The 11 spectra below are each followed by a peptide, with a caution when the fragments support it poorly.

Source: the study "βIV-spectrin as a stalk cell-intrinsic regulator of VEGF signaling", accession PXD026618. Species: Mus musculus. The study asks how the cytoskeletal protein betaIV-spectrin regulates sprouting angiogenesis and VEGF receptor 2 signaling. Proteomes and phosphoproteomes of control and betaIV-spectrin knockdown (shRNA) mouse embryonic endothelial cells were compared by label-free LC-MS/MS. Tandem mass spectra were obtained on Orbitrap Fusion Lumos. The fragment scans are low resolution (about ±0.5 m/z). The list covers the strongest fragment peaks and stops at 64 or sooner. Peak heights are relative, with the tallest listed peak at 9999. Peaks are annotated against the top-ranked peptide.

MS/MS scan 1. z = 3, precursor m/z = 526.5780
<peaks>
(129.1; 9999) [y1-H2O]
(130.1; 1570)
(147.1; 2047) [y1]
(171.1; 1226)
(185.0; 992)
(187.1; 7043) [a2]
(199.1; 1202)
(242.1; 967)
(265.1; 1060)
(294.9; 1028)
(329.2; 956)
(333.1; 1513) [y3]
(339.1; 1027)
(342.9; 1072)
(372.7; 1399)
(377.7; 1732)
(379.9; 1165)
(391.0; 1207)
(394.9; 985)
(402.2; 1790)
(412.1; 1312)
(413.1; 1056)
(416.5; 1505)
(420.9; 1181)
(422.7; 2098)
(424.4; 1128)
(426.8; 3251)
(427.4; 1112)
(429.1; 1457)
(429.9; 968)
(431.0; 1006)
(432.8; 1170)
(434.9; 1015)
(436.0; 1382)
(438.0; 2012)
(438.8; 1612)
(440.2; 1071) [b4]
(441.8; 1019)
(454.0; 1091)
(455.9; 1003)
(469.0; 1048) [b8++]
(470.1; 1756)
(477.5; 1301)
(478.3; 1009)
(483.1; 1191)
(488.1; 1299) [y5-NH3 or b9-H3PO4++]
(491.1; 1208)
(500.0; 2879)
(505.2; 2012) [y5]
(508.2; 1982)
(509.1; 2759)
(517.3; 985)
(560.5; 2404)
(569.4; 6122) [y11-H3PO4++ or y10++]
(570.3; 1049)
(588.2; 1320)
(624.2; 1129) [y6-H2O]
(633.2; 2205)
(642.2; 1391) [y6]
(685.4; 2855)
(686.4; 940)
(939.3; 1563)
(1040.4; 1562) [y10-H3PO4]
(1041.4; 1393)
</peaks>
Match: TLKPTLS(+79.97)DHGDGEK, probability 0.75 or TLKPT(+79.97)LSDHGDGEK, probability 0.20
The peaks do not settle the modification site.

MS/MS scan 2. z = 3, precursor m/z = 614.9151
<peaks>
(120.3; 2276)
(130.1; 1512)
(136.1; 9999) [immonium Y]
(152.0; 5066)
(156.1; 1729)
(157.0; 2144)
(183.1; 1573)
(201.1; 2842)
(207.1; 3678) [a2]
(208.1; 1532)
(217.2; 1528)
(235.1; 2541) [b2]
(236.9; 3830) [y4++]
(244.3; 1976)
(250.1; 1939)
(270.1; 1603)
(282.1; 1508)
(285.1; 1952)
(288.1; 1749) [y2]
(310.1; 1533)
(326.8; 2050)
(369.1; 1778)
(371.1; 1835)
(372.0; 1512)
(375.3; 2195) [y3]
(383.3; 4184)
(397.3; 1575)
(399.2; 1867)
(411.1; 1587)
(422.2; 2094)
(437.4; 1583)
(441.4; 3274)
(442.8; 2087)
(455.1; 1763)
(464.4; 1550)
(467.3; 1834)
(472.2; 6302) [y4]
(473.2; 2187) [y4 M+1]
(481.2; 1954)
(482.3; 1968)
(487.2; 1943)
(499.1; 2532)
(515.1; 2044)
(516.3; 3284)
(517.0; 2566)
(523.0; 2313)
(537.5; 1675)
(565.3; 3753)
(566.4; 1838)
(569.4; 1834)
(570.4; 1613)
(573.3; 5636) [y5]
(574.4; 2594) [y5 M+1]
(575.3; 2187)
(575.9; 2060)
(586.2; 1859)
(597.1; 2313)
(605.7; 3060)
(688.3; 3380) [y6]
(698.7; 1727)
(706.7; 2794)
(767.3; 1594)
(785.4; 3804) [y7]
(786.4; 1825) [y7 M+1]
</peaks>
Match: FSTYS(+79.97)QS(+79.97)PPDTPSLR, probability 0.65 or FST(+79.97)YSQS(+79.97)PPDTPSLR, probability 0.15 or FS(+79.97)TYSQS(+79.97)PPDTPSLR, probability 0.10
The peaks do not settle the modification site.

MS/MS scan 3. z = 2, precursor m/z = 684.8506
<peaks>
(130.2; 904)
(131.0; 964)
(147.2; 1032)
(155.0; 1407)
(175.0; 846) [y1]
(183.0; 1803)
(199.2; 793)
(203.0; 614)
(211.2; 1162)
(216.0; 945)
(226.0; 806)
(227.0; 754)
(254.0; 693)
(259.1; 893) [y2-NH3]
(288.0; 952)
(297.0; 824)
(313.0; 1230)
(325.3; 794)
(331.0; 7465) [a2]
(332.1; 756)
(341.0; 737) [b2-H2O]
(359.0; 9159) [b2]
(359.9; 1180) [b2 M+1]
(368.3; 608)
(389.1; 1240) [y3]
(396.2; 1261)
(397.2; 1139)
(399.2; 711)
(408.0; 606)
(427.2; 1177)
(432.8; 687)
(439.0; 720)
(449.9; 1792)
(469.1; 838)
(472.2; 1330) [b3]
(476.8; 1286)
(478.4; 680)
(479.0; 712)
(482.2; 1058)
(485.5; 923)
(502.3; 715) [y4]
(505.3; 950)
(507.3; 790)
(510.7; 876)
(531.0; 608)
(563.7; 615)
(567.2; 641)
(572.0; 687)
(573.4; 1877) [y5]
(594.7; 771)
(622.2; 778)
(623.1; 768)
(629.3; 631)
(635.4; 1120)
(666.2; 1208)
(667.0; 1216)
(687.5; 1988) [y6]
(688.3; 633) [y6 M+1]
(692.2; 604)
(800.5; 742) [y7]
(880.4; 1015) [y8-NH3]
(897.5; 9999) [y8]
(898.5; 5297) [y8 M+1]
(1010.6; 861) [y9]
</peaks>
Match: DY(+79.97)IPLNAILTR, probability 0.99

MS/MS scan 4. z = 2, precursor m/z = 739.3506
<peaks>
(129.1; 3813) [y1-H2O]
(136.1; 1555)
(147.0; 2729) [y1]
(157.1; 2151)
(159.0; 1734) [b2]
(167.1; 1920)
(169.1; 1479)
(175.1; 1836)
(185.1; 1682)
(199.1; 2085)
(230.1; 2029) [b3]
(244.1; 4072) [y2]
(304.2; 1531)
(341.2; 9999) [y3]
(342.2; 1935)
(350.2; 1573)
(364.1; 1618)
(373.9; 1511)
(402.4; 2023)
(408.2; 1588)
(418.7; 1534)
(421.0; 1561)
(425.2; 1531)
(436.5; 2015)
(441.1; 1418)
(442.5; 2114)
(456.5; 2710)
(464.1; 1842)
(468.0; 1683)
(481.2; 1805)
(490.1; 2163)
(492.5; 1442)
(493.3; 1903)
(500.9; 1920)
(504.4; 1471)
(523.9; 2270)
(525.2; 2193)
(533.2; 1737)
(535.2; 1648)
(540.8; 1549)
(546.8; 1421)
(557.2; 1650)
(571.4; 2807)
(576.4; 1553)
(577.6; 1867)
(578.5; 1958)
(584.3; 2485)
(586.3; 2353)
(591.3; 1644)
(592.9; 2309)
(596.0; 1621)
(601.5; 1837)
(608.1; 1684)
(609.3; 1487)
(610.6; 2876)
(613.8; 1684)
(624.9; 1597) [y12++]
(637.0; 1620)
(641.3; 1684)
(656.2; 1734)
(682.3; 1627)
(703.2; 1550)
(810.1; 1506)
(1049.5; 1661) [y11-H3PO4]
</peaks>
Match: TGATAS(+79.97)PSAEALPPK, probability 0.85 or TGATASPS(+79.97)AEALPPK, probability 0.10
The peaks do not settle the modification site.

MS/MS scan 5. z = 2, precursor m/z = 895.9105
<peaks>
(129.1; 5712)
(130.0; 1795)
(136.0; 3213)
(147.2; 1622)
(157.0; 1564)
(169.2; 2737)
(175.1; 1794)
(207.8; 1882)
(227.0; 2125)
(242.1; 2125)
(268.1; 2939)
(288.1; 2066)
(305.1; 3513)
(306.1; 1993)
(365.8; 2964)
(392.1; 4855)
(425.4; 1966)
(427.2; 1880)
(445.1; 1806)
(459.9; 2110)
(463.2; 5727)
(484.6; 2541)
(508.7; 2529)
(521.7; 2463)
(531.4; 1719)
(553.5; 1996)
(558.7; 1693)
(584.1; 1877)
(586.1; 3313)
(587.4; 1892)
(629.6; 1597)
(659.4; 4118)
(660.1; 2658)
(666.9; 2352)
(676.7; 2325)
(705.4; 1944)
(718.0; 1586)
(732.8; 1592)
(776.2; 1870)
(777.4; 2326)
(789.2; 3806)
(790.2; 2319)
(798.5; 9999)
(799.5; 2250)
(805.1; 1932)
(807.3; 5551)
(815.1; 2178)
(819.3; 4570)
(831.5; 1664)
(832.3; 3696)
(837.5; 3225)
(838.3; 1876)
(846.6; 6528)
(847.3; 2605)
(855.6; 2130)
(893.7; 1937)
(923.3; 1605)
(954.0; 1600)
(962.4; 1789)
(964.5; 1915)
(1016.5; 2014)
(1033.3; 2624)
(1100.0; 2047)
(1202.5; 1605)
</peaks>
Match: no reliable match

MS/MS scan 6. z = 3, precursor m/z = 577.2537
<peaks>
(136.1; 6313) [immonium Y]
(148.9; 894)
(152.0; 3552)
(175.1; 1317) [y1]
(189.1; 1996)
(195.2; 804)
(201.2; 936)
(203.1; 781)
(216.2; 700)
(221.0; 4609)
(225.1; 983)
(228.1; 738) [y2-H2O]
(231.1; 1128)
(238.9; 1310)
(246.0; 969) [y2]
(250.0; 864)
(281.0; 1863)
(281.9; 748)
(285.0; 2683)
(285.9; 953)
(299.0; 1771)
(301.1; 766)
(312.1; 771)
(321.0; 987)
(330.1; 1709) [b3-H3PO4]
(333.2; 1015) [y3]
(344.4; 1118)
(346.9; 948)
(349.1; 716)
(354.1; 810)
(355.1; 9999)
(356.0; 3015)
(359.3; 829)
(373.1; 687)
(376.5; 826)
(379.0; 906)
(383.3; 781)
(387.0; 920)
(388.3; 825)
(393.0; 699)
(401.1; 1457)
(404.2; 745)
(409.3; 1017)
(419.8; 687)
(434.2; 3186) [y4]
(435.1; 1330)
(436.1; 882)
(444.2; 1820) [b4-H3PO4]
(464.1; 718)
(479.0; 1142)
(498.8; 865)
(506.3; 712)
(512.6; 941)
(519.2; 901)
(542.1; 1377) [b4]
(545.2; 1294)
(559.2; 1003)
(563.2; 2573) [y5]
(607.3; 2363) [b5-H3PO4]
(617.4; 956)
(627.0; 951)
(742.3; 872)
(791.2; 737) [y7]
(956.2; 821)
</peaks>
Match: S(+79.97)FLNYYADLETSAR, probability 0.99

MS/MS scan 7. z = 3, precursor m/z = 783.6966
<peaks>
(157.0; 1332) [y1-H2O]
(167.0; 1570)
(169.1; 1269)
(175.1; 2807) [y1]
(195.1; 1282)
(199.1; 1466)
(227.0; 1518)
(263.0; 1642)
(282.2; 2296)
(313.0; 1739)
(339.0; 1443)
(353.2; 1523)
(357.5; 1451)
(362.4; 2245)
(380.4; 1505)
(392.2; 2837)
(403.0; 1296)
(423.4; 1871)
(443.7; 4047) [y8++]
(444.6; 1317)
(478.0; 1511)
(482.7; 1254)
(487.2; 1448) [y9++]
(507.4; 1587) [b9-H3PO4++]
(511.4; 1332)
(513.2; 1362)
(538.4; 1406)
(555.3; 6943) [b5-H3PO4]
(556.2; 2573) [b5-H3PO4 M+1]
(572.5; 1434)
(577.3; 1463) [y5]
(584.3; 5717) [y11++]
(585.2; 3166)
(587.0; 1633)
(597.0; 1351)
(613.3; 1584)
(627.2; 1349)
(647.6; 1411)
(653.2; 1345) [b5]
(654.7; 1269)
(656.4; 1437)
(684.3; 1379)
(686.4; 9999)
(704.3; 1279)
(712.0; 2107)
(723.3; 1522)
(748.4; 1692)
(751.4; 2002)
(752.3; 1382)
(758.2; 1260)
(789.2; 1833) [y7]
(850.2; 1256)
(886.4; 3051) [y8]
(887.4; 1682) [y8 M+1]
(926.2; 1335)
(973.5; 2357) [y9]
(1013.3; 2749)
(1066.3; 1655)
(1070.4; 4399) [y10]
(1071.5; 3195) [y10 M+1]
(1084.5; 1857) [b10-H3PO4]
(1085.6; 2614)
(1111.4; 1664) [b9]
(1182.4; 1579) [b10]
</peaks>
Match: RLSES(+79.97)PVFDAPPSPPDSLSDR, probability 0.75 or RLS(+79.97)ESPVFDAPPSPPDSLSDR, probability 0.25
The peaks do not settle the modification site.

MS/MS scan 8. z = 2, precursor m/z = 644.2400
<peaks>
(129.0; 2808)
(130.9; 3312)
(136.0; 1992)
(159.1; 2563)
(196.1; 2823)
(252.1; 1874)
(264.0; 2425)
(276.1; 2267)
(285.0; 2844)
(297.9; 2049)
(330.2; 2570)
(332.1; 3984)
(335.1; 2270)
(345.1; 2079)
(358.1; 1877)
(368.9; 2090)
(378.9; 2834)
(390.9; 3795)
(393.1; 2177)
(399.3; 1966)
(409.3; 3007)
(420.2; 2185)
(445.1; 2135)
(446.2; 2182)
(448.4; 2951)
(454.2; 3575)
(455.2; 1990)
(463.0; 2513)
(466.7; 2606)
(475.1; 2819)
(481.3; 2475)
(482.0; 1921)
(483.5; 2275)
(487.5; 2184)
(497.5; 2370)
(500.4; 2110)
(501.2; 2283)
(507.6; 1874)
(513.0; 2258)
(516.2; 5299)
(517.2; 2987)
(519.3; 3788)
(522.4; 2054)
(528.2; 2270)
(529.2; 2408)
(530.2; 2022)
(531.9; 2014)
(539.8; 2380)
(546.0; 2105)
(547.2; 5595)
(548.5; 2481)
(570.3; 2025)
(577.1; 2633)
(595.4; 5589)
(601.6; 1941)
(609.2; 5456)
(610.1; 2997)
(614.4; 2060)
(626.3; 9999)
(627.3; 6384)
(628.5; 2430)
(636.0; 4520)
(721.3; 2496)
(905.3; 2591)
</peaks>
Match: no peptide assigned

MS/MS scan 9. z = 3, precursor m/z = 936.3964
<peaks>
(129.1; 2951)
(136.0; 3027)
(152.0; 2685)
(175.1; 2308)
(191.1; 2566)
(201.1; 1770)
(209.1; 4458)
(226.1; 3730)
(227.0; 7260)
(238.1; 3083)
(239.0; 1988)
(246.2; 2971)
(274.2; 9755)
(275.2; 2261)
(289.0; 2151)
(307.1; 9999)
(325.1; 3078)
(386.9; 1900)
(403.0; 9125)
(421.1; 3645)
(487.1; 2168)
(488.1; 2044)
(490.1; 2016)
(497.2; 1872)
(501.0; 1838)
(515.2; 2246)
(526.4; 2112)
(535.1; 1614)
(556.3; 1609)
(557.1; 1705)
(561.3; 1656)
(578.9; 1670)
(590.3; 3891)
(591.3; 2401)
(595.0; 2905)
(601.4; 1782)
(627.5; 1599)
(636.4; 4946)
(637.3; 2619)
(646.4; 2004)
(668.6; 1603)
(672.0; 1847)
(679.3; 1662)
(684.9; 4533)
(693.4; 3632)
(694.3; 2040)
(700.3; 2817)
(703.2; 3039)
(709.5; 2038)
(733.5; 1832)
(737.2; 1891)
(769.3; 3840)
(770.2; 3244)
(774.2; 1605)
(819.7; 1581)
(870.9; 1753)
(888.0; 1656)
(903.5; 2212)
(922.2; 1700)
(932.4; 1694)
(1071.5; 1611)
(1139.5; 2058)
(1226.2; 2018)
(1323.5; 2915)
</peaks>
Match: unassigned

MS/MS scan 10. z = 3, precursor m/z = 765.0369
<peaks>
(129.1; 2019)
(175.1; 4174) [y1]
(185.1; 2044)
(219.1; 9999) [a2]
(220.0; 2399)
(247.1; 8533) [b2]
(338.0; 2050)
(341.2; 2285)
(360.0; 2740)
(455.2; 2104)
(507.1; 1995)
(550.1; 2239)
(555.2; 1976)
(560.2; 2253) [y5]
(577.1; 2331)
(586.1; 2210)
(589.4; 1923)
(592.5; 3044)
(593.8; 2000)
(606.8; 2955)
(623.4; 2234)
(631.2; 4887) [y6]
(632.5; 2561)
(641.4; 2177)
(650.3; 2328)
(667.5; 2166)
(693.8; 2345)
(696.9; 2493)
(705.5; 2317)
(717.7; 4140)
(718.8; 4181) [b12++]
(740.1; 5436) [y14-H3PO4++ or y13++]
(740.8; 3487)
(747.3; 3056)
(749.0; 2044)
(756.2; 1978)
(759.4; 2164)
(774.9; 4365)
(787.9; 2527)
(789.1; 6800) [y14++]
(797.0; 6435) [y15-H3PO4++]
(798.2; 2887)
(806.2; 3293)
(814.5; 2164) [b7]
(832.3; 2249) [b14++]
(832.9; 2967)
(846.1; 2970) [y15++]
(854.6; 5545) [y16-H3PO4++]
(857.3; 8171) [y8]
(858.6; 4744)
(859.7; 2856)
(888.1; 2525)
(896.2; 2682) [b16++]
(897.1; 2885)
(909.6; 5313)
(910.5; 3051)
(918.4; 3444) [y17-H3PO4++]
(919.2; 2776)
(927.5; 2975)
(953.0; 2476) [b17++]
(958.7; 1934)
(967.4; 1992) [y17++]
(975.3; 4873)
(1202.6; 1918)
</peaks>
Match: VFLQDNPTRPTS(+79.97)PEAGNTLR, probability 0.75 or VFLQDNPTRPT(+79.97)SPEAGNTLR, probability 0.10 or VFLQDNPT(+79.97)RPTSPEAGNTLR, probability 0.10
The peaks do not settle the modification site.

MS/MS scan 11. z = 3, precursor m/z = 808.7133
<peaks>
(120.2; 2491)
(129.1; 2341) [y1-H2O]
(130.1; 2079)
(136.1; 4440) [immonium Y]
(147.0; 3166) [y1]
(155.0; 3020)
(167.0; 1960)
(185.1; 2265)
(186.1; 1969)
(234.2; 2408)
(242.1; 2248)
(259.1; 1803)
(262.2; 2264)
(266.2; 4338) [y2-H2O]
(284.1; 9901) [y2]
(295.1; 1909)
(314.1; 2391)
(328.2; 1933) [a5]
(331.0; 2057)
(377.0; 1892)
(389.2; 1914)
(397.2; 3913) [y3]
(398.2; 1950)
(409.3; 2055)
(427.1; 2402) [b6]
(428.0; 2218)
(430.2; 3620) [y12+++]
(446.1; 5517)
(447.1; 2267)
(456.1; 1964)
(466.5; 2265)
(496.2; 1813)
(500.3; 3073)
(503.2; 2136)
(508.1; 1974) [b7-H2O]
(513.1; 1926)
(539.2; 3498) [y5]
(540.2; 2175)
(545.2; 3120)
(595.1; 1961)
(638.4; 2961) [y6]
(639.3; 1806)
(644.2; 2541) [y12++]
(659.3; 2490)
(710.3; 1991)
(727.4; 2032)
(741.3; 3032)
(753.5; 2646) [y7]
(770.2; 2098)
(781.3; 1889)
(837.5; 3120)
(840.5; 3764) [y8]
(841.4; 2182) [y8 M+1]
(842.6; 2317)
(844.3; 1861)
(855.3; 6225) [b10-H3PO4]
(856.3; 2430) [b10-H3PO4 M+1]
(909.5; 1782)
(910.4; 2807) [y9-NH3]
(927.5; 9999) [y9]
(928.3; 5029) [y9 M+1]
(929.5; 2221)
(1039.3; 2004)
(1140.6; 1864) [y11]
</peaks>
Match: GGPGSAVS(+79.97)PYPSFNVSSDVAALHK, probability 0.70 or GGPGSAVSPYPS(+79.97)FNVSSDVAALHK, probability 0.20 or GGPGS(+79.97)AVSPYPSFNVSSDVAALHK, probability 0.05
The peaks do not settle the modification site.